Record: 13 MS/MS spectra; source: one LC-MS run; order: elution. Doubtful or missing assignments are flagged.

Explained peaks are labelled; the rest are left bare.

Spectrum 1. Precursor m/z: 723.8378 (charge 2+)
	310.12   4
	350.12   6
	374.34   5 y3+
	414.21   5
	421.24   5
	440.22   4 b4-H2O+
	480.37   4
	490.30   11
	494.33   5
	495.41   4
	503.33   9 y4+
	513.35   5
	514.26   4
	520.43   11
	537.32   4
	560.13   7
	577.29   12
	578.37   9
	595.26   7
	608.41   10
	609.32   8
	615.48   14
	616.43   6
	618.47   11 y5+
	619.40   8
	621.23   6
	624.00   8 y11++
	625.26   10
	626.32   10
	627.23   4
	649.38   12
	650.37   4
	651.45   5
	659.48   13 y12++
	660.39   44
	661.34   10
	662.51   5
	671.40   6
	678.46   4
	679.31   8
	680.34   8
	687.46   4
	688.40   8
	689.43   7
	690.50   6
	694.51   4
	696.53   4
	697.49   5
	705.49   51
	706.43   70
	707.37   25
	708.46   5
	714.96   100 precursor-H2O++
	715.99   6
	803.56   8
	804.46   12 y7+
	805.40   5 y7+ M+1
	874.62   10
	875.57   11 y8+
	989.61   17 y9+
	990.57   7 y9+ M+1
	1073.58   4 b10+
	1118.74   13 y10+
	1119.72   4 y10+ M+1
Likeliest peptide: EAQENAAN[Deamidated]DEVKK, 0.85 or EAQEN[Deamidated]AANDEVKK, 0.05
Same sequence; the site is what is uncertain.
Chemical formula: C58H95N17O26
Calculated monoisotopic mass: 1445.6634 Da

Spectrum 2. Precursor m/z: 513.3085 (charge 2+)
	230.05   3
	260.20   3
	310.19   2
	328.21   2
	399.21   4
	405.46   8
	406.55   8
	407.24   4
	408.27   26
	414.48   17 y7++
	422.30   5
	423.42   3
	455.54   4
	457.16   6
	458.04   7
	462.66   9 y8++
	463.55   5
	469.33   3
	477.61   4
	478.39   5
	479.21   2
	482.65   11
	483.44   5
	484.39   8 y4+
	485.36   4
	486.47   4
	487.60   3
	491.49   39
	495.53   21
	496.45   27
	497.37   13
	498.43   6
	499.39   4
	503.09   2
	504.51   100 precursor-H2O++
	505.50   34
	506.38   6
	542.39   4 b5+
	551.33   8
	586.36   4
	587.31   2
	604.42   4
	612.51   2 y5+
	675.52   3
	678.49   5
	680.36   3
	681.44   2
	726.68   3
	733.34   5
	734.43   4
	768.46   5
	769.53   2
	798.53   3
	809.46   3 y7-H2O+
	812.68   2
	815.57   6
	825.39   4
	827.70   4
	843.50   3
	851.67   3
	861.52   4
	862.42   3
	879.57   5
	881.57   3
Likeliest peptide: TPTNKPVIR, 0.70

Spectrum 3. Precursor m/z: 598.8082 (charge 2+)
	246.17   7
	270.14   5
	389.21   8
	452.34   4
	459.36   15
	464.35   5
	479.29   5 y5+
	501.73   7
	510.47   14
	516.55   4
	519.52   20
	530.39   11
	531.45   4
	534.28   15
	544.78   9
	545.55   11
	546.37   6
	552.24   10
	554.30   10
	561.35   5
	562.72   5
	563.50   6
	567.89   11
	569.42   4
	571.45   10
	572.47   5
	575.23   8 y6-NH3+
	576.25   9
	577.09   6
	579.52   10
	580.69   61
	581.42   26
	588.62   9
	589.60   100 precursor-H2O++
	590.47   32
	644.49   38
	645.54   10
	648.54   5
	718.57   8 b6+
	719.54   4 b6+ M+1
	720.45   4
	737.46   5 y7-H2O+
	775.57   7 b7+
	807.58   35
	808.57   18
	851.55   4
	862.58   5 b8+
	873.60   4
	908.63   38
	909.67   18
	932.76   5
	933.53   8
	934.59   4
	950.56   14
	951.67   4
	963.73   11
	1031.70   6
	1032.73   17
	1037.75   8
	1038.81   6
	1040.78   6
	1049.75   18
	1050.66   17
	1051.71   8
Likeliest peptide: RPGMYIGSTSK, 0.95
Chemical formula: C51H85N15O16S
Calculated monoisotopic mass: 1195.6019 Da
Cleavage: one end was not made by the enzyme

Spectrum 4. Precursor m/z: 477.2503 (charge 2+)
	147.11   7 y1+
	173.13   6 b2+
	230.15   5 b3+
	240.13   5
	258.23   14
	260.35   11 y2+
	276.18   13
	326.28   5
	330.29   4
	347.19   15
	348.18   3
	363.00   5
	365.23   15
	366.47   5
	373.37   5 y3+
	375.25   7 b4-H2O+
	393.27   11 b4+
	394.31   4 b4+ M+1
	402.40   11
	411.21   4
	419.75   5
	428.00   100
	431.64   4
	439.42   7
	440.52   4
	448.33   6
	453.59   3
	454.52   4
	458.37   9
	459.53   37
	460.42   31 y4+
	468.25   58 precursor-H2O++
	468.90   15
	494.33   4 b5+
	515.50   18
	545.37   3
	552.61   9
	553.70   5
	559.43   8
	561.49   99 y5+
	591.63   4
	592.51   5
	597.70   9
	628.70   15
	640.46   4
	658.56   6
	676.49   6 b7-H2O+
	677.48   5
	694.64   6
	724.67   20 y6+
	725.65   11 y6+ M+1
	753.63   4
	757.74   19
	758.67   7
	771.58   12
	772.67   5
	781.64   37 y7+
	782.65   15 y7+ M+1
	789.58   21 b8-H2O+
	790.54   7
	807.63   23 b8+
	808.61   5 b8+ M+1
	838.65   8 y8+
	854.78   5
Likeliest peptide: N[Deamidated]GGYTSILK, 0.99
Chemical formula: C42H68N10O15
Calculated monoisotopic mass: 952.4866 Da

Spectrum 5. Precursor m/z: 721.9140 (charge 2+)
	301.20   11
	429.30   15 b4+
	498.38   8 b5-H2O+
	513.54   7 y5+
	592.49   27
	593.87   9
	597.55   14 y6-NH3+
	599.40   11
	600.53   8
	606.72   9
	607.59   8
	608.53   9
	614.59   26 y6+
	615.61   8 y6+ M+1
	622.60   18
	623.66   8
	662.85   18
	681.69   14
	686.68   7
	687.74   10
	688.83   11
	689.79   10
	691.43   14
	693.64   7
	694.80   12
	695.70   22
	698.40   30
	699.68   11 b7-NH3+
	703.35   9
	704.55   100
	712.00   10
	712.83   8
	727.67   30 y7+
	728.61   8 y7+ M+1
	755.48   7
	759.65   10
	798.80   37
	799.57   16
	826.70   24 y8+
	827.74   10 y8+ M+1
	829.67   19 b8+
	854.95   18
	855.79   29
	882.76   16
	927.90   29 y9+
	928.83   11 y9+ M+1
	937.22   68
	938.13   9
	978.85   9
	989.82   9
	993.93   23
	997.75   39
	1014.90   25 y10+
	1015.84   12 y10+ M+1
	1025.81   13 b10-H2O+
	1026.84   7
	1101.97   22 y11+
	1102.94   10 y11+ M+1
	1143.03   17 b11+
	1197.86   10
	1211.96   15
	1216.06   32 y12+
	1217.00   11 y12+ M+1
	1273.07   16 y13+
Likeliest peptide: [Carbamidomethyl]-IGNSSTVLTLVGPK, 0.75

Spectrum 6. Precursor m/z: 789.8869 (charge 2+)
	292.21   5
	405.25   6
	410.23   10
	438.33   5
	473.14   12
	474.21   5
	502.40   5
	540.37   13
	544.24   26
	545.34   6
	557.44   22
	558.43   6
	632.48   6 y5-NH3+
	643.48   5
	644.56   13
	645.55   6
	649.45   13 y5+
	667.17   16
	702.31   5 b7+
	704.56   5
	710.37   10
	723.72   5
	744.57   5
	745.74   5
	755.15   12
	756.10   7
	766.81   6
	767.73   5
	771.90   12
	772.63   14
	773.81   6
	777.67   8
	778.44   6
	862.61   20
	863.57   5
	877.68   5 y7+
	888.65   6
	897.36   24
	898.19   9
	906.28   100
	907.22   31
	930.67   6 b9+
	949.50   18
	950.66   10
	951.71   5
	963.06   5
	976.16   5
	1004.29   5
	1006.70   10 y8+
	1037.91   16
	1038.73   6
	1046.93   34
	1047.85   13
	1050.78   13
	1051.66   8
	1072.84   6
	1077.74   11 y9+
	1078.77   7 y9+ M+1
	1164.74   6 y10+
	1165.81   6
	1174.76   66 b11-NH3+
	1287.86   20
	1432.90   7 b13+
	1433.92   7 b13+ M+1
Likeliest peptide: ADDLSAEQ[Deamidated]VFNQIK, 0.65

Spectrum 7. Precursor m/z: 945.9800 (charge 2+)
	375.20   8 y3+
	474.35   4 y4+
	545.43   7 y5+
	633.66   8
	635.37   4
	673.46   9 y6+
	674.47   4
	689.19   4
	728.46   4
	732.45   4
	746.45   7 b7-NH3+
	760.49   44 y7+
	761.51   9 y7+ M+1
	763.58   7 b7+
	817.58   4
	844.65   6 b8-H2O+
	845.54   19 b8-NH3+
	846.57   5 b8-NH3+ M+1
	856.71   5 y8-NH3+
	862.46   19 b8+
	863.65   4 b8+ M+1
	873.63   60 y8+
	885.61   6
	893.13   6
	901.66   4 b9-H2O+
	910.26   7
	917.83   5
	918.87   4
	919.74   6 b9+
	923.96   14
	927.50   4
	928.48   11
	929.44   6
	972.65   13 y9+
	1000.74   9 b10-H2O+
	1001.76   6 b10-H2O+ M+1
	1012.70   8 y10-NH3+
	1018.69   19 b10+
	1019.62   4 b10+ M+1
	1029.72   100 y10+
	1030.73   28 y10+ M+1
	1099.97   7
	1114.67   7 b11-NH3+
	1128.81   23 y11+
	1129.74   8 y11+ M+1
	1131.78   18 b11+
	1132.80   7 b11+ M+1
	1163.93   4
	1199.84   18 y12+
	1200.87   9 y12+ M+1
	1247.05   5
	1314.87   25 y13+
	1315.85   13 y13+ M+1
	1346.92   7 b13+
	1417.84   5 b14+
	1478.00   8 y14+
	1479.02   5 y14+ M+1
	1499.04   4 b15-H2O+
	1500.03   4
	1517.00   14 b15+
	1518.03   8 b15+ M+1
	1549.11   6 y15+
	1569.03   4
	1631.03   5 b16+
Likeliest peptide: LNDAYDAVGVISQAVNNK, 0.99
Chemical formula: C81H131N23O29
Calculated monoisotopic mass: 1889.9483 Da
Cleavage: one end was not made by the enzyme

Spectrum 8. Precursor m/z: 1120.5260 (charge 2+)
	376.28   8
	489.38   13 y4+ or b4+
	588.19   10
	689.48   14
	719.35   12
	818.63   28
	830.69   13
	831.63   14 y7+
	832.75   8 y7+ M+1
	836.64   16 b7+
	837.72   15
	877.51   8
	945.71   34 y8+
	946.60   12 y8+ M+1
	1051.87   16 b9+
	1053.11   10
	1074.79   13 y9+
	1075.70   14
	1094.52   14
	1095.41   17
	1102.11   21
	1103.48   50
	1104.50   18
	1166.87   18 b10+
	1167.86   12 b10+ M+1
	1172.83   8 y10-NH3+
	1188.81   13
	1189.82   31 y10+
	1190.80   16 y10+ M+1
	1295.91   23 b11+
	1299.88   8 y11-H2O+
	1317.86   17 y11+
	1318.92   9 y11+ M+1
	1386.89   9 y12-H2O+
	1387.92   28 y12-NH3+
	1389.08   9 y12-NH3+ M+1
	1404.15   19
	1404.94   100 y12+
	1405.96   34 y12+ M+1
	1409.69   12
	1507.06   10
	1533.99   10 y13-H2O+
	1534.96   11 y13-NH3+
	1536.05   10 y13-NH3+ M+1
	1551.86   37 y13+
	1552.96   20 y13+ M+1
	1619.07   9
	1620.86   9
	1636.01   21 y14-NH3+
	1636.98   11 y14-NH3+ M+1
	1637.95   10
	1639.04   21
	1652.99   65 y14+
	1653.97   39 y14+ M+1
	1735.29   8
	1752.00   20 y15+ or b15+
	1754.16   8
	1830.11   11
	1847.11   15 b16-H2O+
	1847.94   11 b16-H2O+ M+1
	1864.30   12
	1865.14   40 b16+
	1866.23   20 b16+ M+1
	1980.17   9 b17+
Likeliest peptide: LIDFVTFSQDENNNNIN[Deamidated]NK, 0.45 or LIDFVTFSQDENNNNINN[Deamidated]K, 0.35 or LIDFVTFSQDENNNN[Deamidated]INNK, 0.15
Same sequence; the site is what is uncertain.

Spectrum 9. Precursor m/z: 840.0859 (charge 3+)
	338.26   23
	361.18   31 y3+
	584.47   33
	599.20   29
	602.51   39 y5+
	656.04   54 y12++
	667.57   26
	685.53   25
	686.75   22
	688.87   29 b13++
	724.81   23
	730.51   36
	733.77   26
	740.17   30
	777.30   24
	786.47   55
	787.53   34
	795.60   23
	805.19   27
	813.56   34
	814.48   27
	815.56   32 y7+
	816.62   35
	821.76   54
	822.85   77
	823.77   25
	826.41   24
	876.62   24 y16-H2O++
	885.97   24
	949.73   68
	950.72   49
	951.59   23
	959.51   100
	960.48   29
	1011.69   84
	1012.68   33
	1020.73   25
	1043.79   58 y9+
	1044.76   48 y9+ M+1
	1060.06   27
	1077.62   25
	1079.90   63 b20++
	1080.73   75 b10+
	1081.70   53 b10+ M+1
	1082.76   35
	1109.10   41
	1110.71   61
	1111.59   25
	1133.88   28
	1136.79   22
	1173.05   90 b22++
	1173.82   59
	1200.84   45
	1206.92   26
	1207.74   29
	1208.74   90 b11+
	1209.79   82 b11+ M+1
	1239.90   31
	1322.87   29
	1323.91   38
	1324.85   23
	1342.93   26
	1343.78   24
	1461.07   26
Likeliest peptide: TQIFSTATDN[Deamidated]QPAVDINVLQGER, 0.45 or TQ[Deamidated]IFSTATDNQPAVDINVLQGER, 0.15 or TQIFSTATDNQ[Deamidated]PAVDINVLQGER, 0.10
Same sequence; the site is what is uncertain.

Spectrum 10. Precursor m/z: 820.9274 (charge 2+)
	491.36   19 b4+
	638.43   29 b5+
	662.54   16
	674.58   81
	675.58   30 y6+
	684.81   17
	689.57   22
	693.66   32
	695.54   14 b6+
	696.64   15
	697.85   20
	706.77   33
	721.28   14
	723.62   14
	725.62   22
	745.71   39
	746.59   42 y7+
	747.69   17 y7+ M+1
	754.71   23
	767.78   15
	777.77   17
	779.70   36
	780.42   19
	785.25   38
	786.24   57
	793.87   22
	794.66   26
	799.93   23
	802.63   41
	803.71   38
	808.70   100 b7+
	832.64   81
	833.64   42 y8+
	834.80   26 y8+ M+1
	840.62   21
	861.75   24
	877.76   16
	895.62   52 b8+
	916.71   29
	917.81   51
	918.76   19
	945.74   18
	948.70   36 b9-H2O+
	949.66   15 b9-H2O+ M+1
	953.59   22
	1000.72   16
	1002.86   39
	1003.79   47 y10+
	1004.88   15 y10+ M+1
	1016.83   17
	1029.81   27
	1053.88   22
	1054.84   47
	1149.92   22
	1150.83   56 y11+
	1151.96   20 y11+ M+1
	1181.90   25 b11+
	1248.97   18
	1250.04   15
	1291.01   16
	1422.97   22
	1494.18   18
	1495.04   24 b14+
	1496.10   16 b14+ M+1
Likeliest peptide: DIYVFGLSASQQ[Deamidated]LAK, 0.60 or DIYVFGLSASQ[Deamidated]QLAK, 0.30
Same sequence; the site is what is uncertain.

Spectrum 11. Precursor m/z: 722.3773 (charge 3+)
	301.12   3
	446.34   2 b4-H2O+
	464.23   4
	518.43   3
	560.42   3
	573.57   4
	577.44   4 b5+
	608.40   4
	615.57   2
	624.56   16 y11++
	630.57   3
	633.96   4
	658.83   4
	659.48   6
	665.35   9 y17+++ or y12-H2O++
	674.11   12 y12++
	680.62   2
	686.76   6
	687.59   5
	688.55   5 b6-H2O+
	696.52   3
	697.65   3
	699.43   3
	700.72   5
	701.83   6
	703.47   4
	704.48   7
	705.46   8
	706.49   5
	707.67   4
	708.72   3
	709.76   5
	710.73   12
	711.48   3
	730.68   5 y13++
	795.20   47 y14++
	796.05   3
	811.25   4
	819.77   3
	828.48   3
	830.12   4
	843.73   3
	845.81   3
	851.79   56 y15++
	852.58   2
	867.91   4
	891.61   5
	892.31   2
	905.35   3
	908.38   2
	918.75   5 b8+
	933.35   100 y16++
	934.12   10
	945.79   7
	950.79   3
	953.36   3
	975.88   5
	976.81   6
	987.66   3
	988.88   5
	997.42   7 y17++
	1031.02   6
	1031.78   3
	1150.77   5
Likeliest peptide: N[Deamidated]GQYIELVGTFNPLKDEVK, 0.75 or NGQ[Deamidated]YIELVGTFNPLKDEVK, 0.20
Same sequence; the site is what is uncertain.

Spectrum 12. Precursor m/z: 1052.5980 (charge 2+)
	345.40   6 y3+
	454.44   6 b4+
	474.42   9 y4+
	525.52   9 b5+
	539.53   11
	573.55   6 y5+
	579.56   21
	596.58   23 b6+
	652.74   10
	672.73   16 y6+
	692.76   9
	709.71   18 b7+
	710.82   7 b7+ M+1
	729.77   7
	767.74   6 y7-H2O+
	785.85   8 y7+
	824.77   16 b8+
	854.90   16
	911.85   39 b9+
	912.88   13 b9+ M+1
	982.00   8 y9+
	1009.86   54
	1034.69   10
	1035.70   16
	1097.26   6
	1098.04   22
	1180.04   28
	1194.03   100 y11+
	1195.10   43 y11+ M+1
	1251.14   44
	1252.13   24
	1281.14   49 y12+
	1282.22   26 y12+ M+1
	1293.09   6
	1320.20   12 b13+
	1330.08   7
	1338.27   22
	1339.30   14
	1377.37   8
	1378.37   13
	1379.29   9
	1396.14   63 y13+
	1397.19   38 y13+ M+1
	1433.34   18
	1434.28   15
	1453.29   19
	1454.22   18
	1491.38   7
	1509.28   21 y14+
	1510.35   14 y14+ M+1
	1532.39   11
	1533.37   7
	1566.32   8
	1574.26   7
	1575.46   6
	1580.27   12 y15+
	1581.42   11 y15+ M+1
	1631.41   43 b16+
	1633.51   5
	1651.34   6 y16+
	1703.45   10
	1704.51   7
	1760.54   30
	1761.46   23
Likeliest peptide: [Carbamidomethyl]-GLILAAIDSPDPVIVVEPTK, 0.70

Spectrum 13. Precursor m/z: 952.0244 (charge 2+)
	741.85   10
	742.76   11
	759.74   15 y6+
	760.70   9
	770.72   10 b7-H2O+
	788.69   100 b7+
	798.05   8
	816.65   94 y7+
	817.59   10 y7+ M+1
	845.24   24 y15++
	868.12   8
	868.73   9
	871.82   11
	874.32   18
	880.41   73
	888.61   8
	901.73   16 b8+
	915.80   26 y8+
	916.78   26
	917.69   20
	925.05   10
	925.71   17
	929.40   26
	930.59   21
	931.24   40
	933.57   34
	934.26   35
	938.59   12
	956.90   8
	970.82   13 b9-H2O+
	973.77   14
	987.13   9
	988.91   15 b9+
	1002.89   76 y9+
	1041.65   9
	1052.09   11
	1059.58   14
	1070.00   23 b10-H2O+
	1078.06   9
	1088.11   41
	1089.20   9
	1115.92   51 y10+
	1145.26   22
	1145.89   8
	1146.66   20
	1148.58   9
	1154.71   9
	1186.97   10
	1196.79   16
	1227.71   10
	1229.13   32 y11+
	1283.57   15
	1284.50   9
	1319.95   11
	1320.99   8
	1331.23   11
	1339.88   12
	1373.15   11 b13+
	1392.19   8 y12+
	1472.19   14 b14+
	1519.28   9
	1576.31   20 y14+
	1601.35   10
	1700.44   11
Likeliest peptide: VDIPSYLLSVGDLVE[Carbamidomethyl]VK, 0.55 or VDIPSYLLSVGD[Carbamidomethyl]LVEVK, 0.10 or VDIPSYLLSVGDLVEVK[Carbamidomethyl], 0.05
Same sequence; the site is what is uncertain.

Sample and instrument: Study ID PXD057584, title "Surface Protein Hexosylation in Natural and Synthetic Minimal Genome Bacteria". The study's record names Mycoplasmoides genitalium G37 and Mycoplasma mycoides subsp. capri str. GM12. Sample details: strain: JCVI-Syn3A; material: membrane-enriched cell fraction; genotype: synthetic minimal genome; medium: SP4 medium with 3 mg/mL maltose; time: stationary phase; extract: trypsin/Lys-C digest, C18 cleanup. Digested with trypsin. The measurements were made on LTQ Orbitrap Velos Pro. Fragment tolerance: 0.5 m/z.